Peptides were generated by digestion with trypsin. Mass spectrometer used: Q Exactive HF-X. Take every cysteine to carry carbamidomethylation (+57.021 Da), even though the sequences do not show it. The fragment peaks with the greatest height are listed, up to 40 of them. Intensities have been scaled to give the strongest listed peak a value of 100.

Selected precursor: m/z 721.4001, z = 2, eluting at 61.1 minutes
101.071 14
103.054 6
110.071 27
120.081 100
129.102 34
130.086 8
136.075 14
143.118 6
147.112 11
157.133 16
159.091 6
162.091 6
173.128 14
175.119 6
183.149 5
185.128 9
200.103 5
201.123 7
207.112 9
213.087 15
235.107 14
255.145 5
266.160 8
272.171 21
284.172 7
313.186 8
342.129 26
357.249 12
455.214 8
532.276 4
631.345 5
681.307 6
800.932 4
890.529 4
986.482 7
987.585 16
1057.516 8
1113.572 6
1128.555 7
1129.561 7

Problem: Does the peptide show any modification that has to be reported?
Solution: No, there is none to report.

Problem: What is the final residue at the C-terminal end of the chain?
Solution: K = lysine.

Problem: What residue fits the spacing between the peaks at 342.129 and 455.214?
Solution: Gap: 113.085 | Match: leucine or isoleucine (L/I) | Residue mass: 113.084

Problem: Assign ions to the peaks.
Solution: 120.081: imm(F); 129.102: y1-H2O; 342.129: b3; 987.585: y9; 213.087: b2; 173.128: internal TV-CO; 235.107: internal FS; 357.249: y3; 147.112: y1; 207.112: internal FS-CO; 130.086: y1-NH3; 455.214: b4; 201.123: internal TV; 986.482: b9; 631.345: internal PFSTVV; 532.276: internal PFSTV; 890.529: y8

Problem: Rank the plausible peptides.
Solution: PDELPFSTVVPLK
Confidence: 99%

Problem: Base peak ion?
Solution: The peak at m/z 120.081 comes from imm(F), that is, the immonium ion of phenylalanine.

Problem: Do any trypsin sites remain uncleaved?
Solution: No missed cleavages.

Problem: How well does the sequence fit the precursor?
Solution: Using the theoretical m/z of 721.4005, one obtains an error of -0.5 ppm.